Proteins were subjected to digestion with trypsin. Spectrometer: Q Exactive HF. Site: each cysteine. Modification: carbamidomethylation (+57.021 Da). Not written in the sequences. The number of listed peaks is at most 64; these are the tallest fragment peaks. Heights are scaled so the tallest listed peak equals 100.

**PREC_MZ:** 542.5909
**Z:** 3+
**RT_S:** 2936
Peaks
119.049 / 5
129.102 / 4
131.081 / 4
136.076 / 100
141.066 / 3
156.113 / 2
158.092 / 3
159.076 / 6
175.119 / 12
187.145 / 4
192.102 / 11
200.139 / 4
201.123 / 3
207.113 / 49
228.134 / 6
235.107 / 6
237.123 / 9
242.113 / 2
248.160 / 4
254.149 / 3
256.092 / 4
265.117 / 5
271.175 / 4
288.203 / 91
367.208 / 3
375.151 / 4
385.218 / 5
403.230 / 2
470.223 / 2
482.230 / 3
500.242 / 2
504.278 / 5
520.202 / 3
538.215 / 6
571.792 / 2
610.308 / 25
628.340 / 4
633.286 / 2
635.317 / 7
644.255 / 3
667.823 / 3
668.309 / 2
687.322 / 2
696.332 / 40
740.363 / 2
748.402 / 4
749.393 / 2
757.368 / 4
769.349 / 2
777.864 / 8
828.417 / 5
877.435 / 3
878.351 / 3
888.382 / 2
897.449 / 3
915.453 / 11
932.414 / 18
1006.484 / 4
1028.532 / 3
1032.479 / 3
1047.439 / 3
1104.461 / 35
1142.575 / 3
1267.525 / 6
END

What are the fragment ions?
Imm-Y 136.08, y1-NH3 158.09, y1 175.12, a2 207.11, b2 235.11, y2-NH3 271.18, y2 288.20, y3-H2O 385.22, y3 403.23, y4 504.28, y10++ 610.31, y5 635.32, y11++ 667.82, y12-H2O++ 687.32, y12++ 696.33, y6 748.40, y13-NH3++ 769.35, y13++ 777.86, y7 877.44, y8 1006.48

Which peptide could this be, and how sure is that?
AYGDGREELMTDIR
Posterior probability: 99%
Probably co-isolated: YTGTDLTGTLNLSAEKDHTK, 4+, precursor 542.02. Ions: y2 248.16, b2 265.12, y4 500.24, b5 538.22, y5 628.34, y7 828.42, y8 915.45, y9 1028.53, y10 1142.58